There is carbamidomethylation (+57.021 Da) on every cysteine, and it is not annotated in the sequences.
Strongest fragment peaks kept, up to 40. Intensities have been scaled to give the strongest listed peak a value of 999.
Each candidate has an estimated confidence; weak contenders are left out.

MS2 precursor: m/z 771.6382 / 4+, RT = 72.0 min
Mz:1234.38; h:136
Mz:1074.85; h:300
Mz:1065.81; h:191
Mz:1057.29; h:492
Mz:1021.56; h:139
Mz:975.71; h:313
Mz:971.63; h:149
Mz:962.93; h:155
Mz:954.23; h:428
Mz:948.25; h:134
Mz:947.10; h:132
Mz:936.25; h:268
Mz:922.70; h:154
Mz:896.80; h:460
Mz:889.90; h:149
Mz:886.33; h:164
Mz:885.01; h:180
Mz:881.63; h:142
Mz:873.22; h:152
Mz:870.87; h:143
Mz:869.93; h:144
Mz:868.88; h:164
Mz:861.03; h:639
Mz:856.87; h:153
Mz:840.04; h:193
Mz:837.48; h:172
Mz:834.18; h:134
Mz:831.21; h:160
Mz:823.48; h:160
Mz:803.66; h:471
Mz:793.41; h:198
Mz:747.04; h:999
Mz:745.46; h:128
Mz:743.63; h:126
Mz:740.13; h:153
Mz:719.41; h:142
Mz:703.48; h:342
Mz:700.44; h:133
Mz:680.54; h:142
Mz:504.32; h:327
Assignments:
504.32: y5
703.48: y12^2+
740.13: b12^2+
745.46: y7
747.04: y13^2+
803.66: y14^2+
831.21: b14-18^2+
837.48: b7
840.04: b14^2+
861.03: b21^3+
896.80: y15^2+
954.23: y16^2+
971.63: y9
975.71: b16^2+
1057.29: b17^2+
1074.85: y18^2+
1234.38: b20^2+
Peptide candidates:
* VHELLNMVQLDWLSDRYPEQLSGGQR, probability 99%
PTMs: none
Elemental formula: C135H211N39O42S
Calculated monoisotopic mass: 3082.5295 Da
Precursor mass error: -1.9 ppm
Matched intensity: 62%
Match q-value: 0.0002
Observed mass: 3082.524 Da

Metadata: Protein cleavage by trypsin. Fragment masses are of low resolution, good to about 0.5 m/z.